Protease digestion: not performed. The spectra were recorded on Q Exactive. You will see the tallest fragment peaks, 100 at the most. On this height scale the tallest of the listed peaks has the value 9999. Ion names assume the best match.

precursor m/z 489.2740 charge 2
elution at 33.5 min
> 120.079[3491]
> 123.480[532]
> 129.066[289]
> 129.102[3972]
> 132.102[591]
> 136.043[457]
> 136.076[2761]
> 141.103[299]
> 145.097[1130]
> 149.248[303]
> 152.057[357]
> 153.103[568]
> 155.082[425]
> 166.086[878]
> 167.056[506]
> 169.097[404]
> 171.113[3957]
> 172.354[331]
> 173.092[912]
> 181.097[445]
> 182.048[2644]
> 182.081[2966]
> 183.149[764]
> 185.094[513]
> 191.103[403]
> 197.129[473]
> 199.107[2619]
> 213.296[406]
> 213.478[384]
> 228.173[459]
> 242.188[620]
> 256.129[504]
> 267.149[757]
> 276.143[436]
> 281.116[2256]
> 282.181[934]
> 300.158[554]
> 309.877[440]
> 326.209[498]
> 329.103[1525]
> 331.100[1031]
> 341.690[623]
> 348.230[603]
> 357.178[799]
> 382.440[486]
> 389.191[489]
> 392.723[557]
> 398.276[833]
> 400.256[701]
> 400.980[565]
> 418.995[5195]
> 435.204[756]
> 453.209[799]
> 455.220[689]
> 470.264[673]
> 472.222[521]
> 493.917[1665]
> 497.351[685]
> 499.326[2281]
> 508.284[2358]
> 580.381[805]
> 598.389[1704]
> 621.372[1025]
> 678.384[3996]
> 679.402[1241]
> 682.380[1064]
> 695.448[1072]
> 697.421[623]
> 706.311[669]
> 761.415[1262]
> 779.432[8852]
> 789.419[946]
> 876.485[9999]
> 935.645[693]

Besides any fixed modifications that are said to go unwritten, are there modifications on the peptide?
No, there is none to report.

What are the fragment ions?
136.08: Imm-Y; 145.10: int. TA-CO; 155.08: int. TA-H2O; 171.11: a2+; 173.09: int. TA; 181.10: b2-H2O+; 182.08: y1+; 199.11: b2+; 300.16: b3+; 470.26: b5+; 508.28: y4+; 678.38: y6+; 761.42: y7-H2O+; 779.43: y7+; 876.49: y8+

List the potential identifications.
{"TPTAVGIRY": "98%"}

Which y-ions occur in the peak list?
y1, y4, y6, y7 and y8.

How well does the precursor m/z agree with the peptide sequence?
The error is -0.7 ppm relative to the theoretical m/z of 489.2744.